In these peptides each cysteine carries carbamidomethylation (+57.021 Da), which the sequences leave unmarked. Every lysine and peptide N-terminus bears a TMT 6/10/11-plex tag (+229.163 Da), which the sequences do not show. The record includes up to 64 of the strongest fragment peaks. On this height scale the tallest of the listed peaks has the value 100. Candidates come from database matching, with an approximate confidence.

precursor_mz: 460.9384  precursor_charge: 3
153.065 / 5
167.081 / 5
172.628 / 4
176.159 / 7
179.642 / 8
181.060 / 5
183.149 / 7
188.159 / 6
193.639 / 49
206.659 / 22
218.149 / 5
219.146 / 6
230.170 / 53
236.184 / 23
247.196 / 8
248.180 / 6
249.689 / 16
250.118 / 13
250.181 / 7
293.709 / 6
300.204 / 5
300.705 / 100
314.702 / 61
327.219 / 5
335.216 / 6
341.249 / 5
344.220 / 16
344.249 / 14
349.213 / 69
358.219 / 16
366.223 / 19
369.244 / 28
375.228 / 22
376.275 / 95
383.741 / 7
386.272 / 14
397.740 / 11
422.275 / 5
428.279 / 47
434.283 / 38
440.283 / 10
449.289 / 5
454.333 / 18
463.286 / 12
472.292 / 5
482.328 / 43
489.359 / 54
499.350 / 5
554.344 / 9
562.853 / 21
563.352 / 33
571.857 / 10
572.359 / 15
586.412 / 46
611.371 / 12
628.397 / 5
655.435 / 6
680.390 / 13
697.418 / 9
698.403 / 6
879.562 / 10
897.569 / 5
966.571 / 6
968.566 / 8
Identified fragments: 376.28 [y(1)], 489.36 [y(2)], 586.41 [y(3)], 293.71 [y(3)^2], 386.27 [b(1)], 193.64 [b(1)^2], 499.35 [b(2)], 250.18 [b(2)^2], 628.40 [b(3)], 314.70 [b(3)^2], 655.44 [y(4)-98], 482.33 [b(2)-17], 611.37 [b(3)-17], 697.42 [b(4)-98], 349.21 [b(4)-98^2], 397.74 [b(5)-98^2], 428.28 [precursor-98^3], 230.17 [intact tag]
Best hit: RIES(ph)PLK (very strong, 99%)
Modified residues: phosphorylation on S4; Calculated mass: 1379.7943 Da; Source protein: mRNA export factor RAE1 (RAE1, P78406); Protein's organism: Homo sapiens; Observed mass: 1379.793 Da

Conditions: This sample is of Homo sapiens origin. Sample details: material: biliary tract cancer cells; strain: KKU-213; time: 30 min; extract: Fe(III)-IMAC phosphopeptide enrichment. Protein cleavage by trypsin. These spectra were measured on Q Exactive.